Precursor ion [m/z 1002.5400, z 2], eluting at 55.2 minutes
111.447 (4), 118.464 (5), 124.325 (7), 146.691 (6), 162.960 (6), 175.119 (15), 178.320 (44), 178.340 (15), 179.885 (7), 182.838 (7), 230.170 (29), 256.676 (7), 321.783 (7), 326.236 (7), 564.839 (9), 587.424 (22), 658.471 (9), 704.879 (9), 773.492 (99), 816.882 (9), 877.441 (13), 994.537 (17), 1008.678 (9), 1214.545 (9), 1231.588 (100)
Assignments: 175.12 -> y1+; 230.17 -> intact tag; 587.42 -> b1+; 658.47 -> b2+; 773.49 -> b3+; 877.44 -> y7+; 1214.55 -> y10-NH3+; 1231.59 -> y10+
Leading candidate: [TMT6plex]-K[TMT6plex]ADPQEAINC[Carbamidomethyl]LMR [high, 90%]
Monoisotopic mass: 2003.0698 Da; From protein: Alpha-soluble NSF attachment protein (NAPA, P54920); Species: Homo sapiens; Measured neutral mass: 2003.065 Da

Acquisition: The material is from Homo sapiens. Sample details: material: cultured cells. Enzyme: trypsin. Acquisition details: instrument Orbitrap Fusion Lumos, fragmentation HCD.